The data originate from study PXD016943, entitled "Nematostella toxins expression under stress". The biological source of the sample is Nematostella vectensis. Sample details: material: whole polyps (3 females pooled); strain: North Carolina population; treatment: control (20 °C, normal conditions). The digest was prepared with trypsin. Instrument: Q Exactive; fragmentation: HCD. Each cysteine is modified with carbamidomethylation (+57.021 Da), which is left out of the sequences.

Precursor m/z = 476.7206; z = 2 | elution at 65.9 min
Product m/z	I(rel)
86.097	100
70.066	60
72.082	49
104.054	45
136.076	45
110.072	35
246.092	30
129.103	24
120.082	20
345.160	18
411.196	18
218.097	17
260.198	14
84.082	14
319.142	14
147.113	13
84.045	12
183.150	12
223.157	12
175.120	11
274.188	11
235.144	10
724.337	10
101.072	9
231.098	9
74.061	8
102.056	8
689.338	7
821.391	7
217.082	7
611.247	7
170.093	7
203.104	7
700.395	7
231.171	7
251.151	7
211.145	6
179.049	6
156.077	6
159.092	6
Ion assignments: 86.097: Imm-L/I, 70.066: Imm-P, 104.054: Imm-M, 136.076: Imm-Y, 110.072: Imm-H, 411.196: y6 2+, 319.142: y2, 84.045: Imm-E-H2O, 183.150: int(PL-CO), 724.337: y5, 102.056: Imm-E, 821.391: y6, 611.247: y4, 211.145: int(PL)
Interpretation: MPLYEHY
Posterior probability: 0.65
Competing matches: another sequence or form, 0.35
Precursor neutral mass: 951.427 Da